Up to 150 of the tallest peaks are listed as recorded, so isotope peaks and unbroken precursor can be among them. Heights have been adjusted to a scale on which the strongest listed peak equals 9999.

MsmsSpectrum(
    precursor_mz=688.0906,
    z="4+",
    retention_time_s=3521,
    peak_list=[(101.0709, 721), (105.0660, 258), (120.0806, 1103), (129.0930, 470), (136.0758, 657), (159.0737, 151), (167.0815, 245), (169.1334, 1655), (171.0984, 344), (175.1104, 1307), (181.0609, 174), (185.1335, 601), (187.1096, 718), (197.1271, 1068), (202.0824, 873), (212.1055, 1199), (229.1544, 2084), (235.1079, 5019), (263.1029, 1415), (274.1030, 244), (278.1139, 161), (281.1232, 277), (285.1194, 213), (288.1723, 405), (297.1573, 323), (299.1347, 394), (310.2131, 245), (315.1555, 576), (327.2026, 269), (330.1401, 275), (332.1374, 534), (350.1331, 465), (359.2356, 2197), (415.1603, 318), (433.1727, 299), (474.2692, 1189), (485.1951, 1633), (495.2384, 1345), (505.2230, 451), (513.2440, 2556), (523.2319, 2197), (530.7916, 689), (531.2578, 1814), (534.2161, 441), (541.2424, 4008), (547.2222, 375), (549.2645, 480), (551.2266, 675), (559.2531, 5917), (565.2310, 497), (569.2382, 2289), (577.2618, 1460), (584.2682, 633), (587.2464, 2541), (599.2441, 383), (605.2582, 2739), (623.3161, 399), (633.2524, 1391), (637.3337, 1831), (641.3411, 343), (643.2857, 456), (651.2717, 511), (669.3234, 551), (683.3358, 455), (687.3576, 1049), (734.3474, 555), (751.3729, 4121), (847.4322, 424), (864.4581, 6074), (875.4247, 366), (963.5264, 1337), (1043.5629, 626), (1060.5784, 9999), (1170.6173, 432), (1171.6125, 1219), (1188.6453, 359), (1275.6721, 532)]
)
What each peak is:
359.2356,y3 +ALR
474.2692,y4 +D
637.3337,y5 +Y
751.3729,y6 +N
864.4581,y7 +L
963.5264,y8 +V
1060.5784,y9 +P
530.7916,y9^2
1188.6453,y10 +Q
1275.6721,y11 +S
263.1029,b2 +DF
350.1331,b3 +S
565.2310,b5 +TN
734.3474,y6-NH3
847.4322,y7-NH3
1043.5629,y9-NH3
1170.6173,y10-H2O
1171.6125,y10-NH3
433.1727,b4-H2O
547.2222,b5-H2O
235.1079,a2
169.1334,internal PV-CO
197.1271,internal PV
202.0824,internal NS
274.1030,internal SAD
278.1139,internal NY
281.1232,internal PNS-H2O
299.1347,internal PNS
310.2131,internal PVL
327.2026,internal VLN
330.1401,internal NSQ
584.2682,internal PNSADV
101.0709,imm Q
120.0806,imm F
136.0758,imm Y
Rank 1: DFSTNPNSADVVLNSQPVLNYDALR
How sure: 0.99
Molecular formula: C119H185N33O42; Monoisotopic mass: 2748.3355 Da; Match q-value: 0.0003; Residues whose order the peaks leave open: D1-F2, T4-N5, P6-N14, A23-R25

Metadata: Proteins were proteolysed with trypsin.